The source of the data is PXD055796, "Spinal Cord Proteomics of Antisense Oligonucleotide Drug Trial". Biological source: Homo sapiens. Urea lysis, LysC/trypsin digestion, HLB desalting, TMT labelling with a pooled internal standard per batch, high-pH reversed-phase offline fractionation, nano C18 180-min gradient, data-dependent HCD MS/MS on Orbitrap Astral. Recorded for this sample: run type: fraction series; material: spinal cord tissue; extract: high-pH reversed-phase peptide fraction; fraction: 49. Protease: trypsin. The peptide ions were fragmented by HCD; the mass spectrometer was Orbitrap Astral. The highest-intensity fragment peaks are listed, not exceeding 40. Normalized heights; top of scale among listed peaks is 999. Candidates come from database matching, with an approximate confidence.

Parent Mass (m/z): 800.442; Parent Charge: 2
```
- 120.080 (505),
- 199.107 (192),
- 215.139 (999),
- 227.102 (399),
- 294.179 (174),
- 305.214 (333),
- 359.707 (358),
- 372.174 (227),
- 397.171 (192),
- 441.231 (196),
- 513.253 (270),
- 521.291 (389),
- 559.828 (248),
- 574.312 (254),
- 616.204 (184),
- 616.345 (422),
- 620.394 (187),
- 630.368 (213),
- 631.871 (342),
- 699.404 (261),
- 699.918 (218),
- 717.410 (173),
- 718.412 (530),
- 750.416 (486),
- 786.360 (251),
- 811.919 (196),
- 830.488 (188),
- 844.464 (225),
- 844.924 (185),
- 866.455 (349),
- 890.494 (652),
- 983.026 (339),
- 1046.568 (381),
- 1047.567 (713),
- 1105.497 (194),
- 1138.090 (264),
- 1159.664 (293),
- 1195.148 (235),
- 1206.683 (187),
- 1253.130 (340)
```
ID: (+304.21)-DTPVLSELPEPV
ID confidence: high, 99%
Modifications: a TMTpro tag on the N-terminus
Chemical formula: C66[13C]7H119N13[15N]2O24
Intensity explained: 25%
Bonds covered: 6 of 11
Protein match: Adipocyte enhancer-binding protein 1 (AEBP1, Q8IUX7)
Location: 504-515
Observed mass: 1598.869 Da
Order not fixed by the main ion series: D1-T2, P3-V4, S6-E7, P9-E10, P11-V12
Fragment annotation: 215.139: y2, 441.231: y4, 521.291: b2, 717.410: b4, 830.488: b5, 1046.568: b7, 1159.664: b8, 699.404: b4-H2O, 305.214: cleaved tag